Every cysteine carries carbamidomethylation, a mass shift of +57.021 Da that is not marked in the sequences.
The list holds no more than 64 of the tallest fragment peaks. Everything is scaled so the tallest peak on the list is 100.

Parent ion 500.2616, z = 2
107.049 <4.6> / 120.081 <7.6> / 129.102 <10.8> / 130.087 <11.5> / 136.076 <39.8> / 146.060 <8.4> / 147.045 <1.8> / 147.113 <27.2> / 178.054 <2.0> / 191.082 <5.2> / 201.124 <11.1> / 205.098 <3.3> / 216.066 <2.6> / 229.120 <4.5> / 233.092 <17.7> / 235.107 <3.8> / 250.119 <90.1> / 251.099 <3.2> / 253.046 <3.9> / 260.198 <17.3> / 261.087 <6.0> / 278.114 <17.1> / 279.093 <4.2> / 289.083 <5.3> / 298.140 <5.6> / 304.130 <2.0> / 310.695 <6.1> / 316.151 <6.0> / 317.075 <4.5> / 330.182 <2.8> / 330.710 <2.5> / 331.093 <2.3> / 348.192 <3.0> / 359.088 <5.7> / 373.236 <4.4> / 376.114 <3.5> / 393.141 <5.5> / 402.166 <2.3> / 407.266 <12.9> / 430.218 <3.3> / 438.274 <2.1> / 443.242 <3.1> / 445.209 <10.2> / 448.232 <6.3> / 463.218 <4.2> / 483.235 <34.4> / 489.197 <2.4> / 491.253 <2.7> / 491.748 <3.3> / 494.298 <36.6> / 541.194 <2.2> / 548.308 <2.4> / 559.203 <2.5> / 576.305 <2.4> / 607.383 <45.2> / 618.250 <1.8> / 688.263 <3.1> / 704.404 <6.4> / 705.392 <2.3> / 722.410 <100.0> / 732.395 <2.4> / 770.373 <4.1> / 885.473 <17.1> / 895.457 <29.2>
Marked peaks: 147.113: y1 +K | 260.198: y2 +L | 407.266: y3 +F | 494.298: y4 +S | 607.383: y5 +L | 722.410: y6 +D | 885.473: y7 +Y | 443.242: y7++ | 278.114: b2 +NY | 393.141: b3 +D | 129.102: y1-H2O | 130.087: y1-NH3 | 704.404: y6-H2O | 261.087: b2-NH3 | 376.114: b3-NH3 | 489.197: b4-NH3 | 250.119: a2 | 491.253: p-H2O++ | 491.748: p-NH3++ | 201.124: internal LS | 229.120: internal DL | 235.107: internal SF | 298.140: internal DLS-H2O | 316.151: internal DLS | 330.182: internal LSF-H2O | 348.192: internal LSF | 463.218: internal DLSF | 120.081: immonium F | 136.076: immonium Y
Peptide: NYDLSFLK (0.99)
Modified residues: none | Error: +1.3 ppm | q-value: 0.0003 | Protein: Epidermal growth factor receptor (EGFR, P00533) | Location: 73-80 | Neutral mass: 998.509 Da | Residues the ladder does not order: none

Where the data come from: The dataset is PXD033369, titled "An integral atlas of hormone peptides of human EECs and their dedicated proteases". Sample organism: Homo sapiens. Conditions of this sample: genotype: wild type. The proteins underwent trypsin digestion. Instrument | Orbitrap Exploris 480.